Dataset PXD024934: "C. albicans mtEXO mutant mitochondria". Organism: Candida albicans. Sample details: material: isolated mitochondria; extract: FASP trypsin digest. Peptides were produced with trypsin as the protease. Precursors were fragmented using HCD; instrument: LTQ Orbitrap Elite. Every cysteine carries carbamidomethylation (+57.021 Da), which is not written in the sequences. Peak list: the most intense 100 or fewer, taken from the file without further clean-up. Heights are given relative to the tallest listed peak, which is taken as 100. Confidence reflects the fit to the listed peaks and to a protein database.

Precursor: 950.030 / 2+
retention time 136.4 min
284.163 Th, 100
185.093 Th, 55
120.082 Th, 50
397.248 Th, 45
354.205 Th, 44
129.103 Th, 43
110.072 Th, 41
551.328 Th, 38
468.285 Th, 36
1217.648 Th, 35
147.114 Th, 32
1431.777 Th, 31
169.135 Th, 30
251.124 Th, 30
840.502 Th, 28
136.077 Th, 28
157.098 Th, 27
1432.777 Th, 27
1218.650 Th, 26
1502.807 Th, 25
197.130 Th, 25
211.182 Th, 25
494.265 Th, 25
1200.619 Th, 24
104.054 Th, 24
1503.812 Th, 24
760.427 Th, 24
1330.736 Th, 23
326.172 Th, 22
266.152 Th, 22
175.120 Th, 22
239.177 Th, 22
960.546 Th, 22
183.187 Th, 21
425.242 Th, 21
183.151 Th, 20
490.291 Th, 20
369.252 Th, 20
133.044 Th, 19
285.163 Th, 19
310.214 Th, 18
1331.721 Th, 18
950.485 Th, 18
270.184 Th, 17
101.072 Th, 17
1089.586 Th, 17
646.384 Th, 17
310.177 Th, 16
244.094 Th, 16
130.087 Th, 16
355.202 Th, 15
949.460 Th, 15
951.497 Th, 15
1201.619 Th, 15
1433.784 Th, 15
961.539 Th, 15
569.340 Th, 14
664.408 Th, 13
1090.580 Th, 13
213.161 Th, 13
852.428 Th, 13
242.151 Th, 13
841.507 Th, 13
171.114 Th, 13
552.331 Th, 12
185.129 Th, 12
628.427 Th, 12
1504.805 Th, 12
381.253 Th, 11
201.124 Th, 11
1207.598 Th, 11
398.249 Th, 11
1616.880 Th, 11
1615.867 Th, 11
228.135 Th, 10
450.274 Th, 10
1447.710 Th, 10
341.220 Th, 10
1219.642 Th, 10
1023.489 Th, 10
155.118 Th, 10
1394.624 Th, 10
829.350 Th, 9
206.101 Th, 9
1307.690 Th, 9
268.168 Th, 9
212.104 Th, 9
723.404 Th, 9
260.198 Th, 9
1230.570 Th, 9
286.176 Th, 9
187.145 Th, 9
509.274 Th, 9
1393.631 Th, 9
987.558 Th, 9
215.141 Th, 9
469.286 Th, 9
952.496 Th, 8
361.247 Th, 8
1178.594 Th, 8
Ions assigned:
mz,ion
147.114,y1
260.198,y2
361.247,y3
490.291,y4
646.384,y6
760.427,y7
960.546,y9
1089.586,y10
1217.648,y11
1330.736,y12
1431.777,y13
1502.807,y14
185.093,b2
284.163,b3
397.248,b4
468.285,b5
569.340,b6
129.103,y1-H2O
130.087,y1-NH3
1200.619,y11-NH3
266.152,b3-H2O
450.274,b5-H2O
551.328,b6-H2O
664.408,b7-H2O
157.098,a2
369.252,a4
268.168,int. LAT-H2O
286.176,int. LAT
310.214,int. PVL
381.253,int. PVLA
101.072,immonium Q
285.163,b3 M+1
398.249,b4 M+1
469.286,b5 M+1
552.331,b6-H2O M+1
1090.580,y10 M+1
1201.619,y11-NH3 M+1
1218.650,y11 M+1
1432.777,y13 M+1
1433.784,y13 M+2
1503.812,y14 M+1
1504.805,y14 M+2
Best candidate: SPVLATIQESINGVETIK [very high, 99%]
Elemental formula: C83H143N21O29; Calculated mass: 1898.0361 Da; Share of listed intensity explained: 50%; Bond coverage: 14 of 17; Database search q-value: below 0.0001; From protein: Multiple drug resistance-associated protein-like transporter 1 (MLT1, Q5A762); Residues: 1198-1215; Taxon: Candida albicans; Stretches of unproven order: S1-P2, S10-I11, G13-V14